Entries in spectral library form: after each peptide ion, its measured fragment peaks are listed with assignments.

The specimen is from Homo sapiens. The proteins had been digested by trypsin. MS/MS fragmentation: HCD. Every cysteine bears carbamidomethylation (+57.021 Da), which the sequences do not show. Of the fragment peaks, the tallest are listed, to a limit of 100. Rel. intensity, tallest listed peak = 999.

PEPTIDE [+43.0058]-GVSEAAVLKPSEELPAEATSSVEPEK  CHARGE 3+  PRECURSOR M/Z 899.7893
102.06 42 immonium E
120.08 42
129.10 91 y1-H2O
136.08 34
141.10 94 internal PA-CO
147.11 64 y1
157.10 25
169.10 217 internal PA
172.11 36 a2
199.07 41 internal SE-H2O
200.10 155 b2
201.09 34 internal EA
217.08 37 internal SE
226.12 24
227.10 43 internal EP
242.15 22 internal AAV
242.19 26 internal LK
269.12 87 b3-H2O
270.14 32
287.14 72 b3
288.12 54 internal SEA
298.14 301 internal PAE
314.13 45 internal PSE
341.18 23
369.18 158 internal PAEA
373.21 501 y3
398.17 175 b4-H2O
415.18 23
416.18 154 b4
442.23 29 internal KPSE
443.18 185 internal PSEE
452.21 47
458.22 55
470.23 46 internal PAEAT
484.24 59 y4-H2O
487.22 343 b5
502.25 109 y4
509.24 39
523.76 34
539.25 24
556.26 92 internal PSEEL
558.25 509 b6
571.27 149
571.31 29
601.32 59 y5
608.31 22
613.80 116 y12-H2O²⁺
622.80 999 y12²⁺
625.35 41
642.35 30
653.79 35
656.36 24
657.32 486 b7
670.84 28 b13²⁺
679.35 73 y13²⁺
684.36 300
688.35 116 y6
751.74 34
770.40 214 b8
775.38 165 y7
783.43 65
797.44 148
854.39 32
854.46 44
872.40 82
876.43 270 y8
894.44 25
896.51 69
908.44 26
925.50 30
947.47 266 y9
964.48 75 y18²⁺
967.54 37
981.36 77
1021.02 66 y19²⁺
1038.59 35
1044.53 34
1046.53 86
1053.53 39
1070.56 51 y20²⁺
1076.51 202 y10
1094.06 25
1106.08 82 y21²⁺
1141.59 80 y22²⁺
1147.55 124 y11
1165.48 35
1211.62 29 b12
1226.59 53 y12-H2O
1244.60 930 y12
1249.63 33 y24²⁺
1254.65 27
1297.66 24
1340.67 356 b13
1357.68 28 y13
1410.76 34
1411.74 25
1425.75 30
1436.73 36 b14-NH3
1453.76 423 b14
1799.85 35 y17
Confidence: near certain, 99%

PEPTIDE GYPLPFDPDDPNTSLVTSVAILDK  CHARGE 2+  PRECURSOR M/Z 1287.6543
104.69 28
107.28 33
108.72 24
112.33 24
113.01 23
115.09 36
124.87 30
136.08 62 immonium Y
138.05 33
138.31 28
140.24 28
147.11 134 y1
150.38 29
177.72 26
183.15 163 internal PL-CO
191.26 31
204.09 57
211.14 228 internal PL
221.09 66 b2
224.41 48
224.42 31
226.12 38
245.13 57 internal PF
262.14 148 y2
272.92 30
275.85 27
318.15 757 b3
360.16 438 internal PFD
375.22 291 y3
403.23 181 a4
412.18 43
431.23 204 b4
459.87 29
488.31 114 y4
529.26 39
559.34 146 y5
570.29 461 internal PLPFD
585.34 40
600.35 46
658.41 32 y6
675.35 63 b6
687.26 281 internal PFDPDD
688.35 29
745.44 139 y7
787.37 32
790.38 151 b7
846.50 199 y8
850.97 42
865.41 42
880.93 39
884.45 32 y17-NH3²⁺
892.96 64 y17²⁺
893.47 120 y17²⁺ iso1
897.40 57
941.42 37
941.98 32 y18-NH3²⁺
945.56 51 y9
950.48 64 y18²⁺
1041.52 41
1072.54 999 y20²⁺
1110.01 38
1117.48 166 b10
1177.61 677 y22²⁺
1232.03 32
1259.63 32
1263.78 35
1266.71 46
1269.63 47
1279.15 40 parent-NH3²⁺
1318.68 36
1457.82 600 y14
1461.75 40
1465.35 33
1515.24 48
1516.58 35
1572.83 129 y15
1607.83 33
1784.93 673 y17
1796.96 119
1821.29 38
1891.96 35
1899.93 58 y18
1900.96 83
1907.27 34
2144.06 267 y20
2146.06 174
Confidence: near certain, 99%